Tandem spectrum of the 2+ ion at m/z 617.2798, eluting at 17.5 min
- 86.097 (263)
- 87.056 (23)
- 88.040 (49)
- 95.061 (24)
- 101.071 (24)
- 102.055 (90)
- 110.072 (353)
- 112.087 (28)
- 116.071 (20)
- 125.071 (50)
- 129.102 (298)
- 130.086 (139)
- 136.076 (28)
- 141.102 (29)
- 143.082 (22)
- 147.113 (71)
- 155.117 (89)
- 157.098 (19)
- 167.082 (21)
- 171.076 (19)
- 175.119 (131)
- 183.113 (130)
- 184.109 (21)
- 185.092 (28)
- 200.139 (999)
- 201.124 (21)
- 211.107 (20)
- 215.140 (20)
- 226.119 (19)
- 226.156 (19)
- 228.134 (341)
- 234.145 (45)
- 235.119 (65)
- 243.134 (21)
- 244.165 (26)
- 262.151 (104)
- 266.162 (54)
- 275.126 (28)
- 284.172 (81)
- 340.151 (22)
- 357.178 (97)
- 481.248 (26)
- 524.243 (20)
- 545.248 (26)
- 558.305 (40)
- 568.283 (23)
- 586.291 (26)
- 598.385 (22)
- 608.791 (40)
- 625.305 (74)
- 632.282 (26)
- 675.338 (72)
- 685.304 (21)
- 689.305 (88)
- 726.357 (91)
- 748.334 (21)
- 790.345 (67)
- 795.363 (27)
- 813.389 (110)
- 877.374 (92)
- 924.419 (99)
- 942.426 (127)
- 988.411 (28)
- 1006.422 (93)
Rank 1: NIESTGSGGM(+15.99)HK (confident, 99%)
Modified residues: oxidation on M10 | Matched intensity: 68% | Bond coverage: 8 of 11 | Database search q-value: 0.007 | Specificity: one end was not made by the enzyme
Fragment annotation: 200.14 a2 | 110.07 imm. H | 228.13 b2 | 129.10 y1-H2O | 86.10 imm. L/I | 130.09 y1-NH3 | 942.43 y10-CH4SO | 357.18 b3 | 1006.42 y10 | 877.37 y9 | 102.06 imm. E | 689.31 b7 | 284.17 y2 | 625.31 y7-CH4SO | 147.11 y1 | 790.35 y8 | 266.16 y2-H2O | 988.41 y10-H2O | 481.25 y5-CH4SO | 632.28 y6 | 545.25 b5 | 87.06 a1 | 568.28 y6-CH4SO | 340.15 b3-NH3 | 243.13 internal IE | 211.11 b2-NH3 | 215.14 internal IE-CO

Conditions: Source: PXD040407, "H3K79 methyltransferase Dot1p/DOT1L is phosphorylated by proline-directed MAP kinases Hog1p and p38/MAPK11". Source species: Saccharomyces cerevisiae. Conditions of this sample: material: purified Dot1p protein (gel band). Digestion of the proteins employed trypsin. For these measurements the instrument was Q Exactive HF.